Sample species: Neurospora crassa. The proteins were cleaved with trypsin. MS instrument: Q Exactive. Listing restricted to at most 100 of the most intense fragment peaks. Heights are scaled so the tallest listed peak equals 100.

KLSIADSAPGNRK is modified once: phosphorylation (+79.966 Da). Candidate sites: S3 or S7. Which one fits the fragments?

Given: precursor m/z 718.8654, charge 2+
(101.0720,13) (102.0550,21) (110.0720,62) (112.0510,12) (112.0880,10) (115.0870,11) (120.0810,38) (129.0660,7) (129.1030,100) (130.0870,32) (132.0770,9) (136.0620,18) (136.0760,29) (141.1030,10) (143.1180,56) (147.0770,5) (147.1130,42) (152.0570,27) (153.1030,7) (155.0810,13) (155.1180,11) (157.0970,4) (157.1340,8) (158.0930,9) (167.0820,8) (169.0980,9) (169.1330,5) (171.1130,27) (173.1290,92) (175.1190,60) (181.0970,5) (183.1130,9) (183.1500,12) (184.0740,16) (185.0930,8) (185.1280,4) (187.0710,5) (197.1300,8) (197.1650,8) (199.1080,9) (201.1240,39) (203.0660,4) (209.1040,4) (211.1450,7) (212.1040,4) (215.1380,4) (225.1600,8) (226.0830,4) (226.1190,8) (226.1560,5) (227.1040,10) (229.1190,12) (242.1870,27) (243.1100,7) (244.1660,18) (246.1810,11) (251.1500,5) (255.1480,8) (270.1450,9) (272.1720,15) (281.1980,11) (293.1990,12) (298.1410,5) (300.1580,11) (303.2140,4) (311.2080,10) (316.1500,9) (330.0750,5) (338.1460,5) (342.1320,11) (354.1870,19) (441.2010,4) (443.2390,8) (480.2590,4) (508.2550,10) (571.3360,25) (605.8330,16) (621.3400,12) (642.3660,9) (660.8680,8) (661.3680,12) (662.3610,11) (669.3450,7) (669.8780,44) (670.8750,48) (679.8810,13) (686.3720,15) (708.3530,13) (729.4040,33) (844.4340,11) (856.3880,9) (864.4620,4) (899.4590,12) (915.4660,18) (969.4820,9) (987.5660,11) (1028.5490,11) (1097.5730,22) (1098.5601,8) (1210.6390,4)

The modification is located at S3, i.e. KLS(+79.97)IADSAPGNRK. With the modification on S3 there is a fit to y7 at 729.4040, y9 at 915.4660 and y10 at 1028.5490; with it on S7 there is not.

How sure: secure, 99%
Ions assigned: immonium R-NH3 = 112.09, y1-H2O = 129.10, y1-NH3 = 130.09, y1 = 147.11, b2-NH3 = 225.16, internal-APG = 226.12, b2 = 242.19, internal-IAD = 300.16, y2 = 303.21, b3-H3PO4 = 311.21, y5 = 571.34, y12-H3PO4++ = 605.83, y6 = 642.37, precursor-H3PO4++ = 669.88, y7 = 729.40, y8 = 844.43, y9 = 915.47, y10 = 1028.55, y11-H3PO4 = 1097.57